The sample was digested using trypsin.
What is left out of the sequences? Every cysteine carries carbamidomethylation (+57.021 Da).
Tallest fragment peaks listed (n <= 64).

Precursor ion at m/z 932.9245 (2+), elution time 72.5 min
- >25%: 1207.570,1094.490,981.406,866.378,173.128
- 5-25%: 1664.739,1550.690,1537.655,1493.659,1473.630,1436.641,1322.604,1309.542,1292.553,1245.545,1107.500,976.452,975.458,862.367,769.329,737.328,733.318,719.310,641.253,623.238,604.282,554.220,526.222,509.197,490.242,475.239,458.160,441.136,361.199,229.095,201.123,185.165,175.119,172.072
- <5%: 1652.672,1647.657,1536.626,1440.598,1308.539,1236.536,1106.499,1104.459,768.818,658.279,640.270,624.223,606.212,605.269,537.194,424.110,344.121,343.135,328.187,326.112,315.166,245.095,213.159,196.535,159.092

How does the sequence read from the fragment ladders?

For the precursor at m/z 932.9245 in charge state 2+, the neutral mass is 1863.834 Da.

y series | from C-terminus | start H2O + H+ (19.018):
y1 175.119: +156.101 = R
y2 361.199: +186.080 = W
y3 475.239: +114.040 = N
y4 604.282: +129.043 = E
y5 719.310: +115.028 = D
y6 866.378: +147.068 = F
y7 981.406: +115.028 = D
y8 1094.490: +113.084 = L/I
y9 1207.570: +113.080 = L/I
y10 1322.604: +115.034 = D
y11 1436.641: +114.037 = N
y12 1493.659: +57.018 = G
y13 1550.690: +57.031 = G
y14 1664.739: +114.049 = N
Delta (MH+ - last y): 200.10 = tentatively L/I + S, or T + V, order unknown

b ladder (N-terminus first), start = proton (1.007):
b2 201.123: +200.116 = tentatively L/I + S, or T + V, order unknown
b3 315.166: +114.043 = N
b(n) 658.279: +343.113 = an unresolved gap

Partial sequence: [gap 200.116]NGGNDLLDFDENWR. L = Leu or Ile.

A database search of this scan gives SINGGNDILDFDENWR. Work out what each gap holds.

The gap of 200.116 is SI, calculated 200.116.
The peptide's calculated mass is 1863.839 Da.

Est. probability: 99%
Peak labels: 175.119 -> y1 | 361.199 -> y2 | 475.239 -> y3 | 604.282 -> y4 | 719.310 -> y5 | 866.378 -> y6 | 981.406 -> y7 | 1094.490 -> y8 | 1207.570 -> y9 | 1322.604 -> y10 | 1436.641 -> y11 | 1493.659 -> y12 | 1550.690 -> y13 | 1664.739 -> y14 | 201.123 -> b2 | 315.166 -> b3 | 658.279 -> b7 | 526.222 -> b6-17 | 640.270 -> b7-18 | 641.253 -> b7-17 | 173.128 -> a2 | 172.072 -> int(NG) | 229.095 -> int(NGG) | 343.135 -> int(NGGN) | 344.121 -> int(GGND) | 159.092 -> imm W
Likely interfering peptide: IVDPM(ox)GEMLEQDWER, 2+, precursor 932.42. Ions: 213.159 -> b2 | 328.187 -> b3 | 490.242 -> y3 | 605.269 -> y4 | 862.367 -> y6 | 975.458 -> y7 | 1106.499 -> y8 | 1292.553 -> y10